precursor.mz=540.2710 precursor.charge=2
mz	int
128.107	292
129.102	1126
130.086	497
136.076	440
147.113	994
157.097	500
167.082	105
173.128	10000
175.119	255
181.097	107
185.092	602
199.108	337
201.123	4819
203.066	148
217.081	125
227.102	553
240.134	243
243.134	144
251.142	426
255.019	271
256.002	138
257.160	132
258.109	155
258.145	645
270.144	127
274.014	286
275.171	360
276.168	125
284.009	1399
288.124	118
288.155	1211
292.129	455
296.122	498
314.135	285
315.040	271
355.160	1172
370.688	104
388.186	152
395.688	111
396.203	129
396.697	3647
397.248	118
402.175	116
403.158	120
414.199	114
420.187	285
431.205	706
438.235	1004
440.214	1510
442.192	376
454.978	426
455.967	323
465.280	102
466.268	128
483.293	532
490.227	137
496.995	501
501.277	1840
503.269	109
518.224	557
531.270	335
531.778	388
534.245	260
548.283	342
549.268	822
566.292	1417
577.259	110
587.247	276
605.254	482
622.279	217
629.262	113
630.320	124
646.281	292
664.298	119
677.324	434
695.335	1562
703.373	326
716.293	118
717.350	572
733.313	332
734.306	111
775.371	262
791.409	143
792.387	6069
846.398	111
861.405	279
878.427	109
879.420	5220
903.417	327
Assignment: SLSPQ[Deamidated]QYQK - firm
Elemental formula: C47H74N12O17
Precursor error: -1.9 ppm
Explained intensity: 78%
Bond coverage: 7 of 8
Organism: Homo sapiens
Measured neutral mass: 1078.527 Da
Residues whose order the peaks leave open: S1-L2
Ions assigned: 173.128 -> a2+ | 792.387 -> y6+ | 879.420 -> y7+ | 201.123 -> b2+ | 396.697 -> y6++ | 695.335 -> y5+ | 440.214 -> y7++ | 566.292 -> y4+ | 288.155 -> b3+ | 355.160 -> internal PQ[Deamidated]Q | 129.102 -> y1-H2O+ | 438.235 -> y3+ | 147.113 -> y1+ | 549.268 -> y4-NH3+ | 431.205 -> y7-H2O++ | 258.145 -> y2-NH3+ | 185.092 -> internal SP | 518.224 -> internal PQ[Deamidated]QY | 227.102 -> internal PQ[Deamidated] | 157.097 -> internal SP-CO | 296.122 -> internal SPQ[Deamidated]-H2O | 130.086 -> y1-NH3+ | 292.129 -> internal QY | 136.076 -> imm. Y | 442.192 -> internal SPQ[Deamidated]Q | 275.171 -> y2+ | 548.283 -> y4-H2O+ | 199.108 -> internal PQ[Deamidated]-CO | 531.270 -> precursor-H2O++ | 646.281 -> internal PQ[Deamidated]QYQ | 420.187 -> internal QYQ | 314.135 -> internal SPQ[Deamidated] | 861.405 -> y7-H2O+ | 258.109 -> internal Q[Deamidated]Q | 388.186 -> y6-NH3++ | 257.160 -> y2-H2O+ | 270.144 -> b3-H2O+ | 167.082 -> internal SP-H2O

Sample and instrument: The biological source of the sample is Homo sapiens. Protease: trypsin. These are HCD spectra.